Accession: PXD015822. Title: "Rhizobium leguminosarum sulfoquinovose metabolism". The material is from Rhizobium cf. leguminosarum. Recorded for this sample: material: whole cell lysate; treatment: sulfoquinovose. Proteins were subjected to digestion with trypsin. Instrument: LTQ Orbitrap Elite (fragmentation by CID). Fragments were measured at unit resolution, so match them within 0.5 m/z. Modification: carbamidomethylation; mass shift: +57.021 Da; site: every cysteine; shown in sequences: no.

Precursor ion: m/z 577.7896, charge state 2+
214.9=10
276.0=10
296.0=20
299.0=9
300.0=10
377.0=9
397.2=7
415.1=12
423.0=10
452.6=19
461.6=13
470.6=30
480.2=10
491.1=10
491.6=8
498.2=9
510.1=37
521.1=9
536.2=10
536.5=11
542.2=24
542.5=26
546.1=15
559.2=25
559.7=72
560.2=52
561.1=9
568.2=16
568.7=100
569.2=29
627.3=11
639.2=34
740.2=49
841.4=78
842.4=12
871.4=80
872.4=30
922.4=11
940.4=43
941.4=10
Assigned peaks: b2 = 214.9 | y2 = 276.0 | b3-18 = 296.0 | b4-18 = 397.2 | b4 = 415.1 | y3 = 423.0 | y8(2+) = 470.6 | b5-18 = 498.2 | y4 = 510.1 | y9(2+) = 521.1 | precursor-18(2+) = 568.7 | b6-18 = 627.3 | y5 = 639.2 | y6 = 740.2 | y7 = 841.4 | y7 iso1 = 842.4 | y8 = 940.4 | y8 iso1 = 941.4
Suggested sequence: LTVTTESM(+15.99)TR - 99%
Calculated mass: 1153.5649 Da | Bonds covered: 8 of 9 | Precursor neutral mass: 1153.565 Da